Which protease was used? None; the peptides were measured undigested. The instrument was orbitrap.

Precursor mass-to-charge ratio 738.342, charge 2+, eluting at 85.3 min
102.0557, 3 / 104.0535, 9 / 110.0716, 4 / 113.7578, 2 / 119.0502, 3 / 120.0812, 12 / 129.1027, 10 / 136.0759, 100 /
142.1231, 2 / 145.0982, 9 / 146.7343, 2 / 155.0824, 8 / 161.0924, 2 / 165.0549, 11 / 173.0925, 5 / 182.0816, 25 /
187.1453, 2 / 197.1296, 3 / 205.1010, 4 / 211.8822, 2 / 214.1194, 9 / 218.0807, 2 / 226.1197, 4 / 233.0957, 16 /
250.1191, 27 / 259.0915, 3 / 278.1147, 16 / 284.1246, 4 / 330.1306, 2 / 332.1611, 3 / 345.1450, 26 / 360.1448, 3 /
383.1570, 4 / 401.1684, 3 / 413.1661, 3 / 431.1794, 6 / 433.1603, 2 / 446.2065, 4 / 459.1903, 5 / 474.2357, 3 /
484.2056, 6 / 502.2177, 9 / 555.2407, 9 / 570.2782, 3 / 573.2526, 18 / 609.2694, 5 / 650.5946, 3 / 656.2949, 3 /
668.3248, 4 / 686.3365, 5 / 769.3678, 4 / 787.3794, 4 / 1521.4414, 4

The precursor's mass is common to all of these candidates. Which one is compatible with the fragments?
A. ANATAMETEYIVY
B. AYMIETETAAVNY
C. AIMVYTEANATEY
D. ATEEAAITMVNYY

It's D: ATEEAAITMVNYY. b and y ions with a match: 3 for A, 1 for B, 1 for C and 9 for D.

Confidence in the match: confident, 99%
Assignments: imm(E) = 102.06, imm(M) = 104.05, imm(Y) = 136.08, a2 = 145.10, b2-H2O = 155.08, b2 = 173.09, y1 = 182.08, int TM-CO = 205.10, int VN = 214.12, int TM = 233.10, int NY-CO = 250.12, int EE = 259.09, int NY = 278.11, b3-H2O = 284.12, int EEA = 330.13, y2 = 345.15, int EEAA = 401.17, b4-H2O = 413.17, b4 = 431.18, int TMVN = 446.21, y3 = 459.19, b5-H2O = 484.21, b5 = 502.22, b6-H2O = 555.24, b6 = 573.25, b7-H2O = 668.32, b7 = 686.34, b8-H2O = 769.37, b8 = 787.38